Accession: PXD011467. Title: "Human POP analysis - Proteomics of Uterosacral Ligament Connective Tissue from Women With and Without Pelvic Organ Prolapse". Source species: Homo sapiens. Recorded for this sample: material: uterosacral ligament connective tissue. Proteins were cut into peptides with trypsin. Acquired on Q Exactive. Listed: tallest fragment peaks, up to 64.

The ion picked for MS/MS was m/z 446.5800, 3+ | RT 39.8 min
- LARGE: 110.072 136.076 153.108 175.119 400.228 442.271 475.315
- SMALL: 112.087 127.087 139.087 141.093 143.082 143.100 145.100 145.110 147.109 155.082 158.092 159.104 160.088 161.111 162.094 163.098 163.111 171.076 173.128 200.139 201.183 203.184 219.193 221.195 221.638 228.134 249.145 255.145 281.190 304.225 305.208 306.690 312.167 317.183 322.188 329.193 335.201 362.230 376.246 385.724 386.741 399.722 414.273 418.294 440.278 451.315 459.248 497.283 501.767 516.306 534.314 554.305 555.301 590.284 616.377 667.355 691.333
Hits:
  [+304.2054]-AASLTMHFR (high, 99%)
Formula: C52[13C]7H96N17[15N]O15S
Share of listed intensity explained: 28%
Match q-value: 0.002
Source protein: Synemin (SYNM, O15061)
Measured neutral mass: 1336.718 Da
Identified fragments: 175.12 [y1]; 322.19 [y2]; 459.25 [y3]; 590.28 [y4]; 691.33 [y5]; 376.25 [b1]; 534.31 [b3]; 158.09 [y1-17]; 516.31 [b3-18]; 110.07 [Imm-H]; 112.09 [Imm-R-17]